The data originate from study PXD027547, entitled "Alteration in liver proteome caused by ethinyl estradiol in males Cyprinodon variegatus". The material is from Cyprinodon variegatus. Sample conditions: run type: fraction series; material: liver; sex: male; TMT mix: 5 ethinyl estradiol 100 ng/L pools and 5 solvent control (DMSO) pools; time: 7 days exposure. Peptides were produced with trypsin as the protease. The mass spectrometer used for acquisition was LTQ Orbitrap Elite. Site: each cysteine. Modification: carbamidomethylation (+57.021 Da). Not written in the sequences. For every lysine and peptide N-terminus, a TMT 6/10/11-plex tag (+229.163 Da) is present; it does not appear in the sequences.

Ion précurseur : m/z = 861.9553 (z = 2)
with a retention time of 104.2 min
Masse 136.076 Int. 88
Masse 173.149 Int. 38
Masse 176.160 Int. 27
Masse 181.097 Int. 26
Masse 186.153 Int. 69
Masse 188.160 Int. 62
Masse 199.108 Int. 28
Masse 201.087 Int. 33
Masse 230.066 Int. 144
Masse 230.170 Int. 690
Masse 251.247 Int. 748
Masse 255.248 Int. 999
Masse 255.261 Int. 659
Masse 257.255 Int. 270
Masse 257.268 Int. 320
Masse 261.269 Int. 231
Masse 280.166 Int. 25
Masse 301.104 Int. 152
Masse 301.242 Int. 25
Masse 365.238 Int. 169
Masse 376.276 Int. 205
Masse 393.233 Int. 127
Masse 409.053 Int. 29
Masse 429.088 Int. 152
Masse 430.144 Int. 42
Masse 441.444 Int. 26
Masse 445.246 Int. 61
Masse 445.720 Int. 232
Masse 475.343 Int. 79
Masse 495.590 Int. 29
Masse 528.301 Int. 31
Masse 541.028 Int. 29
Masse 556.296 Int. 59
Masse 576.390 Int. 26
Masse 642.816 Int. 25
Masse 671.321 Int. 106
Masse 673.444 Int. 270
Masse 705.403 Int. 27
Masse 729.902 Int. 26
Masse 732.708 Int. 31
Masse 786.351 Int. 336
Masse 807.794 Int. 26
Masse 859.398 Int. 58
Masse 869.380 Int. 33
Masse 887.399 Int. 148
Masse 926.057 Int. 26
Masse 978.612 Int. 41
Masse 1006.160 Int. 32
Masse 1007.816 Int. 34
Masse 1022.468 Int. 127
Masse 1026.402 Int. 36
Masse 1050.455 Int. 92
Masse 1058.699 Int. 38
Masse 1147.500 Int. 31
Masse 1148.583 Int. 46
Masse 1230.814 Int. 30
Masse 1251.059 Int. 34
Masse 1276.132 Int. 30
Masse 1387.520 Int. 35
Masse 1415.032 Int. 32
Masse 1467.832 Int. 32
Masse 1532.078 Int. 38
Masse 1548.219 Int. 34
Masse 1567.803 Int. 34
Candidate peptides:
#1 YYDDTYPTVK - 99%
Calculated mass: 1721.8918 Da
Explained intensity: 34%
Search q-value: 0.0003
Residues the ladder does not order: none
Fragment annotation:
- 376.276: y1
- 475.343: y2
- 576.390: y3
- 673.444: y4
- 393.233: b1
- 556.296: b2
- 671.321: b3
- 786.351: b4
- 887.399: b5
- 1050.455: b6
- 869.380: b5-H2O
- 365.238: a1
- 528.301: a2
- 859.398: a5
- 1022.468: a6
- 136.076: imm Y
- 230.170: whole tag